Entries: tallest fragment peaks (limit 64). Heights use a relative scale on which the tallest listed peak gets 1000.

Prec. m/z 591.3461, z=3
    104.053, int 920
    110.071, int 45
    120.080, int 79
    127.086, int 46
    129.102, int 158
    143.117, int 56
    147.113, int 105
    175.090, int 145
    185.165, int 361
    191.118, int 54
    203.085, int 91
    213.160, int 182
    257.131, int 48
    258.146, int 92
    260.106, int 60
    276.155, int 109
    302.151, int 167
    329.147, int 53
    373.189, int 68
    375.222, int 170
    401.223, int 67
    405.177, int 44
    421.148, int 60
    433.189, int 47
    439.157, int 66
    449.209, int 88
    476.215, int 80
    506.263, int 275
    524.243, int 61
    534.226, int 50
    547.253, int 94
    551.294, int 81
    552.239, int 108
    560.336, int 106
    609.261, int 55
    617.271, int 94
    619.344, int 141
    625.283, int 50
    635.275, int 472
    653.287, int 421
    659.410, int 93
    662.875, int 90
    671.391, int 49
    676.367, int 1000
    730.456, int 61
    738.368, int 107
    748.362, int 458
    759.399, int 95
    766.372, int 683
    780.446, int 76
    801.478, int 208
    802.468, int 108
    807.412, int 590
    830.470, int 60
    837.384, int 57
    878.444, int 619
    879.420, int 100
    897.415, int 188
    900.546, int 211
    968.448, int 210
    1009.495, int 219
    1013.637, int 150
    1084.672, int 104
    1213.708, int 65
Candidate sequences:
- IVAFQEAIVAAVGVEKK | good, 95%
Mods: none | Formula: C82H138N20O23 | Theoretical neutral mass: 1771.0244 Da | Error: -4.5 ppm | Matched intensity: 20% | Bonds covered: 11 of 16 | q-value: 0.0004 | Source protein: Polyribonucleotide nucleotidyltransferase (pnp, A0A4P9C4Q7) | Protein's organism: Eubacterium maltosivorans
Interpreted peaks: 147.11 is y1, 560.34 is y5, 659.41 is y6, 730.46 is y7, 801.48 is y8, 900.55 is y9, 1013.64 is y10, 1084.67 is y11, 1213.71 is y12, 671.39 is y13^2+, 780.45 is y15^2+, 213.16 is b2, 759.40 is b7, 129.10 is y1-H2O, 662.88 is y13-NH3^2+, 185.17 is a2, 120.08 is imm. F
Looks chimeric with: EGHDLTIMAMGLMVEK/3 at m/z 592.29, with 276.16 is y2, 375.22 is y3, 439.16 is b4, 506.26 is y4, 552.24 is b5, 619.34 is y5, 653.29 is b6, 676.37 is y6, 766.37 is b7, 807.41 is y7, 878.44 is y8, 897.42 is b8, 968.45 is b9

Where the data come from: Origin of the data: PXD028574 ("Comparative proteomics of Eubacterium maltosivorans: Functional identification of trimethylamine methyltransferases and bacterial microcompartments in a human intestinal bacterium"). The sample comes from Eubacterium maltosivorans. Sample conditions: material: cells; medium: basal medium with 2.5 g/L peptone and 2.5 g/L yeast extract; time: late exponential phase. Digestion: trypsin. Data were collected with HCD fragmentation on Orbitrap Exploris 480.